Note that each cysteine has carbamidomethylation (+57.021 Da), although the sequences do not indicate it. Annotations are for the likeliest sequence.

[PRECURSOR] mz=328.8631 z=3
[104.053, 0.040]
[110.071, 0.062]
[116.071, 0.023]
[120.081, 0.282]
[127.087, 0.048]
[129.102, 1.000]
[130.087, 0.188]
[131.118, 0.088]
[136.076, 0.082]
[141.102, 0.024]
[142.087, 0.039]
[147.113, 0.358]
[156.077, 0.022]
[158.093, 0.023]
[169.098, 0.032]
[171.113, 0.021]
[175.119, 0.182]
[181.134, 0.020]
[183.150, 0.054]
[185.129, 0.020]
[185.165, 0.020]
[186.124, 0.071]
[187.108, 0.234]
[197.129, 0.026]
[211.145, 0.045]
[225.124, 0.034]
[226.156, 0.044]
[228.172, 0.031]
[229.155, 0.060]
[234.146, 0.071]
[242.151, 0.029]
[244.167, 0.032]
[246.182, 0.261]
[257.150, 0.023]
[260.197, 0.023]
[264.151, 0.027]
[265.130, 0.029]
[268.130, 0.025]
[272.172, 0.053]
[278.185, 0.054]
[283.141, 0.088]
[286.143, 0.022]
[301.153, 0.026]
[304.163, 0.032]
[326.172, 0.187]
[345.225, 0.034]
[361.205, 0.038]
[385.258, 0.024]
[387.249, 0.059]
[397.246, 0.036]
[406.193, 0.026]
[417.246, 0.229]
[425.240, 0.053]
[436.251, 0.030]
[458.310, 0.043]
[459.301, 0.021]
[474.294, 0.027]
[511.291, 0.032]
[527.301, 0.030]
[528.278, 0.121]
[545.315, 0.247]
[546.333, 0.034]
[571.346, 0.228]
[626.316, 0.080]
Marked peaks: 147.113: y1 +K | 246.182: y2 +V | 361.205: y3 +D | 474.294: y4 +L | 571.346: y5 +P | 436.251: y8^2 +N[+0.9840]GK | 286.143: b3 +IN[+0.9840]G | 511.291: b5 +KP | 129.102: y1-18 | 130.087: y1-17 | 228.172: y2-18 | 229.155: y2-17 | 268.130: b3-18 | 301.153: int N[+0.9840]GK | 326.172: int PLD | 425.240: int PLDV
Interpretation: IN[+0.9840]GKPLDVK
Match probability: 98%
PTMs: deamidation on N2
Calculated monoisotopic mass: 983.5651 Da
Backbone bonds with an ion: 7 of 8
Measured neutral mass: 983.567 Da
Residues whose order the peaks leave open: N2-G3

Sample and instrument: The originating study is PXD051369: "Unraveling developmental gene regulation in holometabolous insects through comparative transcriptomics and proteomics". Taxon: Bombyx mori. The sample: material: whole animal; time: pupa, day 3 post-pupation; stage: pupa. Protease for the digest: trypsin. For these measurements the instrument was Orbitrap Exploris 480 and fragmentation was done by HCD.